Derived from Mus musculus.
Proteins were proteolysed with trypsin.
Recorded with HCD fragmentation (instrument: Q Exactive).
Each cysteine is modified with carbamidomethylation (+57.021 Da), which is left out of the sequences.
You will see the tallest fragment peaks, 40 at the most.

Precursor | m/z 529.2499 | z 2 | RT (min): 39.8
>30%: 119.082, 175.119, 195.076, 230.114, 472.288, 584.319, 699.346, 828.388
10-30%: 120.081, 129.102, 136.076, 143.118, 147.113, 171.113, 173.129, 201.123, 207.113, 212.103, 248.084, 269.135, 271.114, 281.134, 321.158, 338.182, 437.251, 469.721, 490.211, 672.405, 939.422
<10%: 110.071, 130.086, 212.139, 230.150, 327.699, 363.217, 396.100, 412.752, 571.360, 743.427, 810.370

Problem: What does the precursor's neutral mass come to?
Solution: The value is 1056.485 Da, the product of (m/z − 1.00728) and 2.

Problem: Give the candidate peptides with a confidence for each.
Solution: TQEDFVYR [firm]

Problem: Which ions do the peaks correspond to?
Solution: 120.08 [Imm-F], 136.08 [Imm-Y], 175.12 [y1+], 212.10 [b2-H2O+], 230.11 [b2+], 321.16 [y2-NH3+], 338.18 [y2+], 437.25 [y3+], 469.72 [y7-H2O++], 584.32 [y4+], 699.35 [y5+], 828.39 [y6+], 939.42 [y7-NH3+]

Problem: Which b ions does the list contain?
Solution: b2.